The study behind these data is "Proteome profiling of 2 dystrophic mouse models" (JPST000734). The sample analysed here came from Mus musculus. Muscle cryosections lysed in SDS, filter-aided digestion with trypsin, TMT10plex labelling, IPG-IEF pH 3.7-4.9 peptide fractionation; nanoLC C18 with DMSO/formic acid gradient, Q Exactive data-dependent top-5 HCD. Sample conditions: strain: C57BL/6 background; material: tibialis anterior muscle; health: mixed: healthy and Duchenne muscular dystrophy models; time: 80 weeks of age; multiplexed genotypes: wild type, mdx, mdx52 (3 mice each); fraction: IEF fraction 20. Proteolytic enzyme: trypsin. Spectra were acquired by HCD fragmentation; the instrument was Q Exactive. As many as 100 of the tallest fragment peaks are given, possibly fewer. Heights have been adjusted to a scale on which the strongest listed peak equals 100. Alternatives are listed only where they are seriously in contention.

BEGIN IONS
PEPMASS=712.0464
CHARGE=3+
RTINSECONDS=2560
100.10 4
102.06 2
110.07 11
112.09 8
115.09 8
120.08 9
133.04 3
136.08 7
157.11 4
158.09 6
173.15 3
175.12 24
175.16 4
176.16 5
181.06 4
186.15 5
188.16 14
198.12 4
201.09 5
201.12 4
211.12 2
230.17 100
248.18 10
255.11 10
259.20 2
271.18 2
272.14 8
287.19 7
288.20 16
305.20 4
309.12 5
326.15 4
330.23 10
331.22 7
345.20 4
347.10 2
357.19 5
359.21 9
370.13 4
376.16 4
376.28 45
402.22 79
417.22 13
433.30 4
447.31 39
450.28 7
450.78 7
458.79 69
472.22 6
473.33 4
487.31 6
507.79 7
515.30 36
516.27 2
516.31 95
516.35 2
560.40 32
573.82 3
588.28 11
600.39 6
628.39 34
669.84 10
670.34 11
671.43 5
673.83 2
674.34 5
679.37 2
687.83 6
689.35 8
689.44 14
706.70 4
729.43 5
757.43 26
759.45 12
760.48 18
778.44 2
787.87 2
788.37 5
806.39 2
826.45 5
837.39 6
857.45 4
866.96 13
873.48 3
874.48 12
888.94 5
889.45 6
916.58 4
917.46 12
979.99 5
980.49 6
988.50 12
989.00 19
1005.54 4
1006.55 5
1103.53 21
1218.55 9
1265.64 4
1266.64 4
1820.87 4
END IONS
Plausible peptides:
- (+229.16)-GDLLEC(+57.02)ADDRAELAK(+229.16): 99%
Formula: C84[13C]8H154N22[15N]2O31S
Mass error: +1.5 ppm
Bonds covered: 14 of 14
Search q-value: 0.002
Protein match: Albumin (Alb, P07724)
Protein positions: 272-286
Taxon: Mus musculus
Precursor neutral mass: 2133.117 Da
Cleavage: one end was not made by the enzyme
Residues the ladder does not order: none
Peak assignments:
* 102.06 = imm E
* 112.09 = imm R-NH3
* 133.04 = imm C(cam)
* 201.09 = internal-AE
* 230.17 = tag ion
* 259.20 = a1
* 272.14 = internal-DR
* 287.19 = b1
* 347.10 = internal-C(+57.02)AD
* 357.19 = internal-RAE
* 376.28 = y1
* 402.22 = b2
* 447.31 = y2
* 450.28 = y6-NH3++
* 450.78 = y6-NH3++ isotope
* 458.79 = y6++
* 472.22 = internal-DRAE
* 487.31 = a3
* 507.79 = y7-NH3++
* 515.30 = b3
* 516.31 = y7++
* 560.40 = y3
* 573.82 = y8++
* 600.39 = a4
* 628.39 = b4
* 671.43 = y4-H2O
* 687.83 = b10++
* 689.35 = y10++
* 689.44 = y4
* 729.43 = a5
* 757.43 = b5
* 760.48 = y5
* 787.87 = b12++
* 866.96 = y13++
* 916.58 = y6
* 917.46 = b6
* 988.50 = b7
* 1103.53 = b8
* 1218.55 = b9